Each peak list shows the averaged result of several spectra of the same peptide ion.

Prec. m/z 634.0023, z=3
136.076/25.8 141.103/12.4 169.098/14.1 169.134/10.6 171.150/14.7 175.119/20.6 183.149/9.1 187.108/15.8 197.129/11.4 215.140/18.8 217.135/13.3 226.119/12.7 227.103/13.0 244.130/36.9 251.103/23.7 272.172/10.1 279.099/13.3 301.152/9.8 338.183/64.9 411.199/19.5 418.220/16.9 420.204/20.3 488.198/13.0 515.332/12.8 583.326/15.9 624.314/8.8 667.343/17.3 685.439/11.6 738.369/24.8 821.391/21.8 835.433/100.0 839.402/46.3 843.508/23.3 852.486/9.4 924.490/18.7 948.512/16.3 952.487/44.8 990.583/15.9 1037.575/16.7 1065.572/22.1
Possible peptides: {"Q[Gln->pyro-Glu]LRNENTLLPATLDYR": "99%"}
PTMs: cyclisation to pyroglutamate on Q1
Theoretical neutral mass: 1898.9850 Da
Source protein: tRNA uridine 5-carboxymethylaminomethyl modification enzyme MnmG (mnmG, P0A6U3)
Order taken from the database: Q1-E5, N6-T7, P10-A11, T12-D14
Fragment assignments: 136.076 = imm Y, 141.103 = internal PA-28, 169.098 = internal PA, 175.119 = y1, 197.129 = a2, 215.140 = internal TL, 251.103 = internal DY-28, 279.099 = internal DY, 338.183 = y2, 411.199 = b7-18^2, 418.220 = y7^2, 420.204 = b7^2, 624.314 = b5, 667.343 = y5, 821.391 = b7-18, 835.433 = y7, 839.402 = b7, 924.490 = a8, 948.512 = y8, 952.487 = b8, 1037.575 = a9, 1065.572 = b9

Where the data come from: Sample: Escherichia coli. Dissociation method: HCD.